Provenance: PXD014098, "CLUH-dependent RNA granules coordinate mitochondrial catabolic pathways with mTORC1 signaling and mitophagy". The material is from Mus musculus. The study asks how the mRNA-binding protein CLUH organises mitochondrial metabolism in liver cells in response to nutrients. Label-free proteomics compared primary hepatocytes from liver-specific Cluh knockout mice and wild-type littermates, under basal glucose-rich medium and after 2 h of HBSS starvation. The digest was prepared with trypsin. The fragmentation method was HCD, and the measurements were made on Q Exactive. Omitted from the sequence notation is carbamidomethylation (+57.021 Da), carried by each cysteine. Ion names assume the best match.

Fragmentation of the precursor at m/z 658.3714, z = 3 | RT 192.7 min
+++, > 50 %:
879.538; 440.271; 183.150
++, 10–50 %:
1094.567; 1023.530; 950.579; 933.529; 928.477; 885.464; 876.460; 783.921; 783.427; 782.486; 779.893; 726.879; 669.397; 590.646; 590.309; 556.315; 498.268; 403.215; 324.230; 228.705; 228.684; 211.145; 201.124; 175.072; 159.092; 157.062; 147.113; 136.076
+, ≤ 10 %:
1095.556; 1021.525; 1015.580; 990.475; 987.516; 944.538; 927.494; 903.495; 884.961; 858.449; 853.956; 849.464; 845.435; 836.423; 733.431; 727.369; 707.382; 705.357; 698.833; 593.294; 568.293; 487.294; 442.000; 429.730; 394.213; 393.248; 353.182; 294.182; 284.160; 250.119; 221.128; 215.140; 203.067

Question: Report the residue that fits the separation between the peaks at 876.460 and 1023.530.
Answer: The difference is 147.070, which corresponds to phenylalanine (F), residue mass 147.068.

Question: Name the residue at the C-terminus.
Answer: Lysine, K.

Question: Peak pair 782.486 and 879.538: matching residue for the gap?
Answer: Spacing 97.052 -> proline (P), residue mass 97.053.

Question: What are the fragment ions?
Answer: [(147.113, "y(1) +K"), (294.182, "y(2) +F"), (393.248, "y(3) +V"), (556.315, "y(4) +Y"), (669.397, "y(5) +L"), (782.486, "y(6) +I"), (879.538, "y(7) +P"), (440.271, "y(7)^2+"), (950.579, "y(8) +A"), (876.460, "b(8)"), (1023.530, "b(9) +F"), (1094.567, "b(10) +A"), (858.449, "b(8)-18"), (429.730, "b(8)-18^2+"), (324.230, "int(PIL)"), (487.294, "int(PILY)"), (733.431, "int(PILYVF)"), (136.076, "imm Y")]

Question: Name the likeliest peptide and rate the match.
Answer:
  APIVHQETFAPILYVFK (99%)

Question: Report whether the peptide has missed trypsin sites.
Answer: The peptide contains none.

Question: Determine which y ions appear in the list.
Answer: y1, y2, y3, y4, y5, y6, y7 and y8.

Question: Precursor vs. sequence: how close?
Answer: The deviation from the calculated m/z of 658.3680 is +5.1 ppm.

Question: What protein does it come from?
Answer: Alpha-aminoadipic semialdehyde dehydrogenase (Aldh7a1, Q9DBF1), residues 421 to 437.